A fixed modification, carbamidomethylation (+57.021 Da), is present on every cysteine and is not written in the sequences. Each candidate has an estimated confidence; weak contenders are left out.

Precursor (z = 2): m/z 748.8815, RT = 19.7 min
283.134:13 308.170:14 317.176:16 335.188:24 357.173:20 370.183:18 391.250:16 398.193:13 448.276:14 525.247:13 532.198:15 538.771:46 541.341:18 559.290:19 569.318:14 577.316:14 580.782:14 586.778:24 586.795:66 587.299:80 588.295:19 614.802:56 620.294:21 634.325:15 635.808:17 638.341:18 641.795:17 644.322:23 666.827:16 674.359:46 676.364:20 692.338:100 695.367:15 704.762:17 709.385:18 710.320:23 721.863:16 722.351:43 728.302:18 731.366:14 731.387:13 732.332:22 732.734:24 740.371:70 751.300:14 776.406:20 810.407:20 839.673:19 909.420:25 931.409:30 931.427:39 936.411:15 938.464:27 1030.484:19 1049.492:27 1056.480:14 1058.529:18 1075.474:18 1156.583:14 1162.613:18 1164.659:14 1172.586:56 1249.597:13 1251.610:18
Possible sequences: {"LPNPHYTPEISTK": "99%"}
Modifications: none; Chemical formula: C68H105N17O21; Calculated mass: 1495.7671 Da; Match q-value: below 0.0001; Observed mass: 1495.748 Da
Marked peaks: 317.18 (y3-H2O) | 335.19 (y3) | 448.28 (y4) | 525.25 (b9 2+) | 559.29 (b5) | 577.32 (y5) | 586.80 (y10 2+) | 587.30 (y10 2+ isotope) | 666.83 (b12-H2O 2+) | 674.36 (y6) | 692.34 (y12 2+) | 722.35 (b6) | 740.37 (parent-NH3 2+) | 938.46 (y8) | 1049.49 (b9) | 1172.59 (y10) | 1249.60 (b11)

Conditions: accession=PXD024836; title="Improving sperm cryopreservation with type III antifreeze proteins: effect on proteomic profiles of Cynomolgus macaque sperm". Sample conditions: organism: Macaca fascicularis; material: sperm. Enzymatic digestion was performed using trypsin. Spectrometer: timsTOF Pro.